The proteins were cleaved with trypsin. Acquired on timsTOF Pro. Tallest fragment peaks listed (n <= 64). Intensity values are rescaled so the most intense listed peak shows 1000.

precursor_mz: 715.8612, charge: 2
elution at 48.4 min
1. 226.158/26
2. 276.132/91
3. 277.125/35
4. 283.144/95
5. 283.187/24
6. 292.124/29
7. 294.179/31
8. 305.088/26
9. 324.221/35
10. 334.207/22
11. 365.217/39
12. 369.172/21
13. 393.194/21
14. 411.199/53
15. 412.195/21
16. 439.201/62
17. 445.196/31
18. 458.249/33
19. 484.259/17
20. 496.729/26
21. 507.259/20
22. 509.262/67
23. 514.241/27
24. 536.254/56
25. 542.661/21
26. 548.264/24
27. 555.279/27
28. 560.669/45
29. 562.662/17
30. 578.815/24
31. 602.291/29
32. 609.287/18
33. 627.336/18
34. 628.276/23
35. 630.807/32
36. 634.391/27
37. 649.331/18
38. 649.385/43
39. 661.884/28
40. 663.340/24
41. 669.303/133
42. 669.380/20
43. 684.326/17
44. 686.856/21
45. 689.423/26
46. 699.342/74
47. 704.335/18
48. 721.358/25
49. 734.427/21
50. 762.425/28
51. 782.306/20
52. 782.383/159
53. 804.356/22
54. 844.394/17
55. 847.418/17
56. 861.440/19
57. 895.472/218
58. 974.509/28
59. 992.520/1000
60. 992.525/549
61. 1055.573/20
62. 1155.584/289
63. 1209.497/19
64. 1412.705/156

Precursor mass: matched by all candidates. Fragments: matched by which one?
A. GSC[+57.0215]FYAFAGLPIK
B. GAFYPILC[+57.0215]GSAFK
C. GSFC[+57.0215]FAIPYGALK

B
The number of matched b and y ions is 1 for A, 12 for B and 1 for C.

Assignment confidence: confident, 99%
Labelled peaks: 294.179 = y_2; 365.217 = y_3; 669.303 = y_6; 782.383 = y_7; 895.472 = y_8; 992.525 = y_9; 1155.584 = y_10; 276.132 = b_3; 439.201 = b_4; 536.254 = b_5; 649.331 = b_6; 762.425 = b_7; 974.509 = y_9-H2O; 411.199 = a_4; 734.427 = a_7; 305.088 = internal C[+57.0215]GS; 484.259 = internal PILC[+57.0215]